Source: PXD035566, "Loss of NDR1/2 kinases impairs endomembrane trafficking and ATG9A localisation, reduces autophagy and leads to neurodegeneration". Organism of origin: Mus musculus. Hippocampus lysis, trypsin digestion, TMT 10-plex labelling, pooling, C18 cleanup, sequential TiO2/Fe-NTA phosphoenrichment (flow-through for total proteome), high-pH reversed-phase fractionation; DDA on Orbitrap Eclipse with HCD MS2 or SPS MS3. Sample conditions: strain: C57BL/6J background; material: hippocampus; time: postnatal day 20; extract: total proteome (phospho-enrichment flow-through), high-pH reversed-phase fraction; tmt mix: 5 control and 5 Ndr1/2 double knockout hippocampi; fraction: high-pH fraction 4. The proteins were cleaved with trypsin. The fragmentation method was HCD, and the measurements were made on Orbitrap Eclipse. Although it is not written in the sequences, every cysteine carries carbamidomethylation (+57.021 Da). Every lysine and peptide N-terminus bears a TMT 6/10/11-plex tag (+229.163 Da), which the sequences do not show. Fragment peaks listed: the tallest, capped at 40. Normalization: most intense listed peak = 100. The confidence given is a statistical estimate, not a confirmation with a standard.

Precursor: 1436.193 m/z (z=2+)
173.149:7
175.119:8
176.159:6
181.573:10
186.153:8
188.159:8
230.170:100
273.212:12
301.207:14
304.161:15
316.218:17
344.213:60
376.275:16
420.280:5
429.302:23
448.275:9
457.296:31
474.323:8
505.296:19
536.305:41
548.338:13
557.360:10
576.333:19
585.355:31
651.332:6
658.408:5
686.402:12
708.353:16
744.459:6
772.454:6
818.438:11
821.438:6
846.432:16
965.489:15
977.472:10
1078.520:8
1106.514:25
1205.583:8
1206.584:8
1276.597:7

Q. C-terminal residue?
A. Lysine [K].

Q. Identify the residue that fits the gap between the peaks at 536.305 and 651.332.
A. Delta = 115.027; match: aspartate (D) (residue mass 115.027).

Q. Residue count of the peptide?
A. A total of 21 residues.

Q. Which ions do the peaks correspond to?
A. 376.275 (y(1) +K); 536.305 (y(2) +C); 651.332 (y(3) +D); 708.353 (y(4) +G); 821.438 (y(5) +L); 965.489 (y(7) +GS); 344.213 (b(1) +N); 457.296 (b(2) +L); 585.355 (b(3) +Q); 686.402 (b(4) +T); 846.432 (b(5) +C); 977.472 (b(6) +M); 1106.514 (b(7) +E); 1205.583 (b(8) +V); 316.218 (a(1)); 429.302 (a(2)); 557.360 (a(3)); 658.408 (a(4)); 818.438 (a(5)); 1078.520 (a(7)); 230.170 (cleaved tag); 1206.584 (b(8)+i)

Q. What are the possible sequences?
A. NLQTCMEVLEALCDGSLGDCK - near certain, 99%

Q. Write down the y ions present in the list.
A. y1, y2, y3, y4, y5 and y7.

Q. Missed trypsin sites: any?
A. There are none.

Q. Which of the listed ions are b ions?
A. b1, b2, b3, b4, b5, b6, b7 and b8.